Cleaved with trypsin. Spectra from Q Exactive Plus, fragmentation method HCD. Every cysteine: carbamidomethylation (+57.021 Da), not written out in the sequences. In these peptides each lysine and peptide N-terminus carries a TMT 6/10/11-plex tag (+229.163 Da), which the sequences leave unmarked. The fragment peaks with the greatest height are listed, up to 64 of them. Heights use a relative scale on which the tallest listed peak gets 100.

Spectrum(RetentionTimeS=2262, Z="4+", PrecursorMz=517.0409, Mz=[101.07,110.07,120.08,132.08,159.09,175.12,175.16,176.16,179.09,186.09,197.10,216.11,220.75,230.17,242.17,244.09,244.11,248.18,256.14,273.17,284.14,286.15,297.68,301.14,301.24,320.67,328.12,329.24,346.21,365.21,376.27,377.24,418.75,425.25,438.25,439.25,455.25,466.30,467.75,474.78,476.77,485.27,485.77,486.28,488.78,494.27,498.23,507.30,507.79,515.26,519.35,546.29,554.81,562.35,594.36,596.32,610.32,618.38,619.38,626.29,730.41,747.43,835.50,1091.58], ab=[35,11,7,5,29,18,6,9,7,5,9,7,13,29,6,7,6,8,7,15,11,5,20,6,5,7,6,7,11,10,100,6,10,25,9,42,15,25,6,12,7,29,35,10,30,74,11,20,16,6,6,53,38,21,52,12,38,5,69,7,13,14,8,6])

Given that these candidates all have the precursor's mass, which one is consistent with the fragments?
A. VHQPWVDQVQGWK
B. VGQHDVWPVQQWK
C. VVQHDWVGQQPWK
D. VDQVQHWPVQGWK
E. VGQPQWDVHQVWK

A.

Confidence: almost certain
Peak assignments: 376.27 y1 | 619.38 y3 | 546.29 b7(2+) | 594.36 b3 | 439.25 b5(2+) | 610.32 b8(2+) | 101.07 Imm-Q | 488.78 b6(2+) | 230.17 whole tag | 159.09 Imm-W | 466.30 b2 | 562.35 y2 | 297.68 b3(2+) | 273.17 y2-NH3(2+) | 747.43 y4 | 730.41 y4-NH3 | 346.21 b4(2+) | 284.14 int. PW | 498.23 int. PWVD | 110.07 Imm-H | 244.09 int. DQ | 216.11 int. GW-CO | 329.24 b1 | 626.29 int. PWVDQ | 256.14 int. PW-CO | 1091.58 b7 | 244.11 int. GW | 301.24 a1 | 186.09 int. QG